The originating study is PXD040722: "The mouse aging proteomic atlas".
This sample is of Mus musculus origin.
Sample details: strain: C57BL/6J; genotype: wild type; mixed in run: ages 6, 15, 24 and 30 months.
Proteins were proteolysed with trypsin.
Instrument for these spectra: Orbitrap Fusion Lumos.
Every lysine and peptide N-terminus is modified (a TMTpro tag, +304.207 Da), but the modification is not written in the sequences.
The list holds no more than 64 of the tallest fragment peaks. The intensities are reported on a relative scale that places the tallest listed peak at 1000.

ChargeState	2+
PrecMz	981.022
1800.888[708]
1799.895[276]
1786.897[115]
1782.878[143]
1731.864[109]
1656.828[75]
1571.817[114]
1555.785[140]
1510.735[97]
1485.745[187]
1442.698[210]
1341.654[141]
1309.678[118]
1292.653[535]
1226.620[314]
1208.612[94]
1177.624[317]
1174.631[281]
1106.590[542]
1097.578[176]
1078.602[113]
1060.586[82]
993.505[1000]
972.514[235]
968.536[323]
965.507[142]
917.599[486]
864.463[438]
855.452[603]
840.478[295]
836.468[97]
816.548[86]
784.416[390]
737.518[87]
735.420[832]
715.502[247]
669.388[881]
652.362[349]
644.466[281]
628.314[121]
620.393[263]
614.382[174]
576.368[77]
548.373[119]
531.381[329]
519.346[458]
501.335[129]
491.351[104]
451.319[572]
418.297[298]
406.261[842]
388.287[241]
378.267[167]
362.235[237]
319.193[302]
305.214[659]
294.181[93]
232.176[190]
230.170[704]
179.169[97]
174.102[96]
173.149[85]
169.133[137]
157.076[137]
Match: TLTDEELADW[+31.9898]K - 90%
Theoretical neutral mass: 1960.0286 Da | Share of listed intensity explained: 60% | Bonds covered: 10 of 10 | Protein: Signal transducer and activator of transcription 3 (Stat3, P42227) | Residues: 234-244 | Neutral mass: 1960.029 Da | Order not fixed by the main ion series: none
Assigned peaks:
- cleaved tag, 305.214
- a1, 378.267
- b1, 406.261
- y1, 451.319
- a2, 491.351
- b2-18, 501.335
- b2, 519.346
- b3, 620.393
- y2-17, 652.362
- y2, 669.388
- b4, 735.420
- y3, 784.416
- a5, 836.468
- y4, 855.452
- b5, 864.463
- a6, 965.507
- y5, 968.536
- precursor-17(2+), 972.514
- b6, 993.505
- y6, 1097.578
- b7, 1106.590
- b8, 1177.624
- y7-18, 1208.612
- y7, 1226.620
- b9, 1292.653
- y8, 1341.654
- y9, 1442.698
- b10, 1510.735
- y10, 1555.785